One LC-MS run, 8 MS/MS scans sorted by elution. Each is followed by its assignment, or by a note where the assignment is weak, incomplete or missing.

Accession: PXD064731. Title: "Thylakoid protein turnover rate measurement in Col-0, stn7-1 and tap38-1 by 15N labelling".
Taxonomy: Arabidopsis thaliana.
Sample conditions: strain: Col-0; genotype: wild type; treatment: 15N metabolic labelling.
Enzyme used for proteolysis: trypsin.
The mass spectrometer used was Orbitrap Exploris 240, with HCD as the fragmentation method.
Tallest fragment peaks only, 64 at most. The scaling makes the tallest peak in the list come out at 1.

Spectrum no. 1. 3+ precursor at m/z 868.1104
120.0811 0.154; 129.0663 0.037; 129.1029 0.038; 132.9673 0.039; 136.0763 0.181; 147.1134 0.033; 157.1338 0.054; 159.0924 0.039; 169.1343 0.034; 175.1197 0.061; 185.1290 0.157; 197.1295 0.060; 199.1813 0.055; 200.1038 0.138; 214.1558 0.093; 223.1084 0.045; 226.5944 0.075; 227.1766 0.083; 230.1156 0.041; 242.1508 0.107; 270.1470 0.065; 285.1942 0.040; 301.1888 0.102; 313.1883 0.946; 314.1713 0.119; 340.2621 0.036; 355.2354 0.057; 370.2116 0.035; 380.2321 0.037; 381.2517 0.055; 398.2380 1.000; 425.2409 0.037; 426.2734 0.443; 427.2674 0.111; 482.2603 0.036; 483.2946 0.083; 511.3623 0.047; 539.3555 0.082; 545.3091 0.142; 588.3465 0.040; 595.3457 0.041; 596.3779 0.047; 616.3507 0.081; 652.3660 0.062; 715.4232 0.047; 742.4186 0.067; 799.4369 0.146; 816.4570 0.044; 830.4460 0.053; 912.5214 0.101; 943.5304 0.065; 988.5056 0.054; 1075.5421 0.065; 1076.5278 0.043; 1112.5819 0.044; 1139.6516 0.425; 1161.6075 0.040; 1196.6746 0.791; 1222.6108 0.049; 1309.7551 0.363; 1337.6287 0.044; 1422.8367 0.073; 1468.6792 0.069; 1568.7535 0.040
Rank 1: YSQTQILTVVMDFSGDIDEGVKR with an M+1 precursor (confidence 85%)
Peaks accounted for: imm(Y) 136.0763 | imm(F) 120.0811 | y7-17 799.4369 | y13 1468.6792 | y10 1075.5421 | y1 175.1197 | y9 988.5056 | y11 1222.6108 | a2 223.1084 | y12 1337.6287 | y7 816.4570 | y5 588.3465

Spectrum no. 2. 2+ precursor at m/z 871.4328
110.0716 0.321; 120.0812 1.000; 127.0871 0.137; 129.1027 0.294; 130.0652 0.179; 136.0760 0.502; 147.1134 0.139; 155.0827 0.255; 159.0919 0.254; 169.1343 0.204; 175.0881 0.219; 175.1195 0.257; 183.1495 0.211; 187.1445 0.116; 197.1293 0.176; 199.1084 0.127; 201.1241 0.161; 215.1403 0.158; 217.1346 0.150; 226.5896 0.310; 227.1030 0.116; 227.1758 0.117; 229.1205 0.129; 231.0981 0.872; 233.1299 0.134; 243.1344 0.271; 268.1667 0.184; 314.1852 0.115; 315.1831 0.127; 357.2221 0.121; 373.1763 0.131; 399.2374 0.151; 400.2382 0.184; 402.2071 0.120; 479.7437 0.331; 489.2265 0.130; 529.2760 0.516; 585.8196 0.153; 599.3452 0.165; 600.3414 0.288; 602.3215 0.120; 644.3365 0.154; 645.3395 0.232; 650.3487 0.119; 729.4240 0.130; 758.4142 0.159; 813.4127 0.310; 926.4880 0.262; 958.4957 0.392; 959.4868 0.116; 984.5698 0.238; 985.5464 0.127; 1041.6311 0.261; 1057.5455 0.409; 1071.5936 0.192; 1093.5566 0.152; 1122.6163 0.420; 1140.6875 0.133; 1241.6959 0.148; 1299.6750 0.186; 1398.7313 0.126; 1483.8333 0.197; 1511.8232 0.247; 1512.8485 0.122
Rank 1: YPEDNPVLGFFTWR with an M+1 precursor (confidence 55%)
Peaks accounted for: imm(F) 120.0812 | imm(Y) 136.0760 | y9 1122.6163 | y6 813.4127 | y7 926.4880 | y1 175.1195 | imm(W) 159.0919 | a2 233.1299

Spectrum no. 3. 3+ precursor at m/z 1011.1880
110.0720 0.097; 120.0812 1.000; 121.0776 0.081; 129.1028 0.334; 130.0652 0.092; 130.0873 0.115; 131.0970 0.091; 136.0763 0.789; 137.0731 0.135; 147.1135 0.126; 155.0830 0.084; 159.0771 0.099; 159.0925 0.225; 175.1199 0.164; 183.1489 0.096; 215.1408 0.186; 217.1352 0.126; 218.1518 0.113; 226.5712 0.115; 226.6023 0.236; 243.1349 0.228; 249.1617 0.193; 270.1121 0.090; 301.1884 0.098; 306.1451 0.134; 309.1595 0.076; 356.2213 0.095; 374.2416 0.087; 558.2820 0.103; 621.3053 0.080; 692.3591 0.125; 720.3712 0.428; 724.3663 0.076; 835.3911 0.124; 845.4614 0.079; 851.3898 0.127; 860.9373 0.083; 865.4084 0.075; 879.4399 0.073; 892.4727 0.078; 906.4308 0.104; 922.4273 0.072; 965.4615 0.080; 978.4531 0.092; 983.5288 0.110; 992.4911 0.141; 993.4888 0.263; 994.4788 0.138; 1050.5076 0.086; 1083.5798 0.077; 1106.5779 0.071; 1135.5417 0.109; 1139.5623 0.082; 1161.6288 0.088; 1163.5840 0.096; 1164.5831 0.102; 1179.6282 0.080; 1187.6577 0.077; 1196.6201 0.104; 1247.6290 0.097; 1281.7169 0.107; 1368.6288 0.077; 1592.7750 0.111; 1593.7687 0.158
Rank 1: TGFFSVLESDLLKPETIMEAC(+57.02)TSVGVAK with an M+2 precursor (confidence 90%)
Peaks accounted for: imm(F) 120.0812 | y1-18 129.1028 | y15 isotope 1593.7687 | b3 306.1451 | y1 147.1135 | y1-17 130.0873 | y2 218.1518 | y15 1592.7750 | b2 159.0771 | y12-18 1247.6290 | y4 374.2416 | y16^2 860.9373 | b6-18 621.3053

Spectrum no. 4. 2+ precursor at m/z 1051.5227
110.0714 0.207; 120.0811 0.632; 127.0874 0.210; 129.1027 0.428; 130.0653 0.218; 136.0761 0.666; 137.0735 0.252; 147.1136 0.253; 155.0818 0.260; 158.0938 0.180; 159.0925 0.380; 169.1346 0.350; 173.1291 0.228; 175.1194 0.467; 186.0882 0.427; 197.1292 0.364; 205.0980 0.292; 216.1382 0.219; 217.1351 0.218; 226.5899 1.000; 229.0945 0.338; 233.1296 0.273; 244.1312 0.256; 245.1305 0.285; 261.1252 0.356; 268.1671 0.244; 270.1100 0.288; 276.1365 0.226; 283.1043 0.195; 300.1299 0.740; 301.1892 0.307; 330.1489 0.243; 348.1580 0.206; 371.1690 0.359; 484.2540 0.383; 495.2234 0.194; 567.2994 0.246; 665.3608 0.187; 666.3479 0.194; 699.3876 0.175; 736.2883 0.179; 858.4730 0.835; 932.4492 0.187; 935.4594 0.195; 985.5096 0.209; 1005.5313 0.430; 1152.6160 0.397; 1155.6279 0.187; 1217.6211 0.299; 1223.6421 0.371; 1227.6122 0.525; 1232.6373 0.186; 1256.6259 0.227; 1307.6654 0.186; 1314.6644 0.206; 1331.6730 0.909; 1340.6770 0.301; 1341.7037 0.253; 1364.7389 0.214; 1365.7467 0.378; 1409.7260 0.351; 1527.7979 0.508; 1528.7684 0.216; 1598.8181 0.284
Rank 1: GPLENLLDHLDNPVANNAW (confidence 85%)
Peaks accounted for: b12 1331.6730 | b14 1527.7979 | imm(W) 159.0925 | b11 1217.6211 | y1 205.0980 | b15 1598.8181 | b2 155.0818 | b2-18 137.0735 | b3 268.1671 | y2 276.1365 | a2 127.0874 | imm(H) 110.0714

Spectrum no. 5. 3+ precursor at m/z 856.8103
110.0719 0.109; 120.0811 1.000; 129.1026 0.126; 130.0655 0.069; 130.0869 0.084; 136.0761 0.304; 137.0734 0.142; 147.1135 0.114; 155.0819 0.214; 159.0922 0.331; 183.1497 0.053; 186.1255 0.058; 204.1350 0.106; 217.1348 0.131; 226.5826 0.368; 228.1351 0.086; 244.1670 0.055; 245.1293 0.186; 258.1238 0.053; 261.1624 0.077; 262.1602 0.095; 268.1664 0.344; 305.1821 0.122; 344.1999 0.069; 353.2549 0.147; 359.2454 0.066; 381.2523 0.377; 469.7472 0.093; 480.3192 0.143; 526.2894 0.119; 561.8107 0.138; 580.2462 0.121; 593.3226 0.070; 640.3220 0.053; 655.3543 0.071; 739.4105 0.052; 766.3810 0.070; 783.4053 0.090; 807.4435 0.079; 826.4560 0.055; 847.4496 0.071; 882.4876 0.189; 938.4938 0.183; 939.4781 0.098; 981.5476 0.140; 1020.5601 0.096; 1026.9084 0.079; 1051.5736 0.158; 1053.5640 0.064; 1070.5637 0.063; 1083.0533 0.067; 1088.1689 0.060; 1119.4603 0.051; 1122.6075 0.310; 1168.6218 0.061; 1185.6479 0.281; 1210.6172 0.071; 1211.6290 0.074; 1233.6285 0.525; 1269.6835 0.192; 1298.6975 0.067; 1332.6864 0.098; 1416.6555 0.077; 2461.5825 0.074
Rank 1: no reliable match

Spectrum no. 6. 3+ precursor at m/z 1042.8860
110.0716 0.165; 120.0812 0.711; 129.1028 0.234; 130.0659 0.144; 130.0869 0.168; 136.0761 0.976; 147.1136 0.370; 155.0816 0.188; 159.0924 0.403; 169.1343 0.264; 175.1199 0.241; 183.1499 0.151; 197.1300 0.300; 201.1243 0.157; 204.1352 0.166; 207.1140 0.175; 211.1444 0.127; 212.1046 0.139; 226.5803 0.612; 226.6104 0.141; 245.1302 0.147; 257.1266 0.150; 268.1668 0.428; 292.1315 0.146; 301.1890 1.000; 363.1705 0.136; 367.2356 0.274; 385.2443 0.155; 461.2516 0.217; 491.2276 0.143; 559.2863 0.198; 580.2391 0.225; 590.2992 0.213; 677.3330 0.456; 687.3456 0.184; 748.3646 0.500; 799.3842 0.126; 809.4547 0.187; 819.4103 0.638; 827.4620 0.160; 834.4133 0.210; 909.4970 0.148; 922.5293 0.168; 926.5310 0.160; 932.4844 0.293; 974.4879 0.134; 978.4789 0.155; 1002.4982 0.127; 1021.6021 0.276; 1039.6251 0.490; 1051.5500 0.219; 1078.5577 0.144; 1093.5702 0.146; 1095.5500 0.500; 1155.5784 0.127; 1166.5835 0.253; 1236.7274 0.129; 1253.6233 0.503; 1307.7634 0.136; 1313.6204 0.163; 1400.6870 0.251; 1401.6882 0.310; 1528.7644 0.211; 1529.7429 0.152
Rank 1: LAISLGGNTIVPVAYQQFSAYLAASEWQK with an M+1 precursor (confidence 90%)
Peaks accounted for: imm(Y) 136.0761 | imm(F) 120.0812 | y7 819.4103 | y11 1253.6233 | y9 1095.5500 | y6 748.3646 | b11 1039.6251 | y5 677.3330 | internal PVA 268.1668 | imm(W) 159.0924 | y1 147.1136 | y12 isotope 1401.6882 | internal VP 197.1300 | y8 932.4844 | b11-18 1021.6021 | b4-18 367.2356 | internal VP-28 169.1343 | y10 1166.5835 | y12 1400.6870 | y1-18 129.1028 | y3 461.2516 | y4 590.2992 | y13 1528.7644 | internal PVAYQ 559.2863 | b9-18 809.4547 | internal PVAYQQ 687.3456 | b10-18 922.5293 | y1-17 130.0869 | b9 827.4620 | internal IS 201.1243 | b4 385.2443 | internal QQ 257.1266 | internal YQ 292.1315 | y19^2 1093.5702 | internal AYQQ 491.2276 | internal AYQ 363.1705

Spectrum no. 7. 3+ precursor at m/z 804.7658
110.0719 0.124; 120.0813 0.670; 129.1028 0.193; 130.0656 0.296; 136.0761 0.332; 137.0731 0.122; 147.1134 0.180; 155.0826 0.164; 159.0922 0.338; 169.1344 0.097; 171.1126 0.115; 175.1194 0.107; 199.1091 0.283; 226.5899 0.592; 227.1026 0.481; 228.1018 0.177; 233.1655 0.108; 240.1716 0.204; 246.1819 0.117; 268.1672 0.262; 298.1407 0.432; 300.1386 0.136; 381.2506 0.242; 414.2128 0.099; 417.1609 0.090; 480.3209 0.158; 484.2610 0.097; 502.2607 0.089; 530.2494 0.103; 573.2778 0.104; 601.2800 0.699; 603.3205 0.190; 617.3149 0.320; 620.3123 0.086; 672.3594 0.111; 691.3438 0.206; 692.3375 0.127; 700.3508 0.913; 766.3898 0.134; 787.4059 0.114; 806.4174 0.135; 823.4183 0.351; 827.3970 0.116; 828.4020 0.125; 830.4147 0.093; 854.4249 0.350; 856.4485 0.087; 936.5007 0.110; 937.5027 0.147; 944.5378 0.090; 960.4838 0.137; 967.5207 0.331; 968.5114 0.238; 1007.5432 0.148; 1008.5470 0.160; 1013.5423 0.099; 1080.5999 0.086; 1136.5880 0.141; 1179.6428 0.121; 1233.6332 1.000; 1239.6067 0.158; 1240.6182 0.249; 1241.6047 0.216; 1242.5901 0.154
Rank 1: (+27.99)-WAMLAVPGILVPEALGYGNWVK (confidence 90%)
Peaks accounted for: y11 1233.6332 | b6 700.3508 | b5 601.2800 | internal PE 227.1026 | internal PEA 298.1407 | y7 823.4183 | b8 854.4249 | imm(W) 159.0922 | imm(Y) 136.0761 | b9 967.5207 | y11^2 617.3149 | internal PE-28 199.1091 | internal AVP 268.1672 | internal LAVP 381.2506 | y1-18 129.1028 | y5 603.3205 | y1 147.1134 | internal PG 155.0826 | y9 isotope 1008.5470 | internal PGILV 480.3209 | y9 1007.5432 | y10 1136.5880 | y6 766.3898 | b11 1179.6428 | y2 246.1819 | internal AV 171.1126 | a6 672.3594 | y8 936.5007 | b4 530.2494 | b3 417.1609 | b10 1080.5999

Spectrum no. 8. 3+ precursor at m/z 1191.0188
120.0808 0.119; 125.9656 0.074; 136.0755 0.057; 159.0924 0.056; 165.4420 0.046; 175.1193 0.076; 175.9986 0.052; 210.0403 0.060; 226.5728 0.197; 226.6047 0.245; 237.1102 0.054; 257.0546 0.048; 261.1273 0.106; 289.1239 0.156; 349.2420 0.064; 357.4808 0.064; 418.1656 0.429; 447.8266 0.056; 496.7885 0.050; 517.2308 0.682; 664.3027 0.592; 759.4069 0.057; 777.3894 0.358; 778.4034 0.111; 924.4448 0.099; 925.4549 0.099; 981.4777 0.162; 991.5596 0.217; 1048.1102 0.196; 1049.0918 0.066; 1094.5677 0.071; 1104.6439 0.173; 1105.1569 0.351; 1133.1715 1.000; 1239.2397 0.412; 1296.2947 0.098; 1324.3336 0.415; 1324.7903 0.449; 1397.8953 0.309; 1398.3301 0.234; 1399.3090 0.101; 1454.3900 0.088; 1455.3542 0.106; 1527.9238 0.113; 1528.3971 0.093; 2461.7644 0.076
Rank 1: (+27.99)-M(+15.99)IEVFLFGIVLGLIPITLAGLFVTAYLQYRR (confidence 40%)
Peaks accounted for: y20^2 1133.1715 | b4 517.2308 | b5 664.3027 | b3 418.1656 | y22^2 1239.2397 | b6 777.3894 | y17^2 991.5596 | y18^2 1048.1102 | y19^2 1104.6439 | b8 981.4777 | b2 289.1239 | imm(F) 120.0808 | y27^2 1527.9238 | a2 261.1273 | b7 isotope 925.4549 | b7 924.4448 | y26^2 1454.3900 | y1 175.1193 | b9 1094.5677 | imm(Y) 136.0755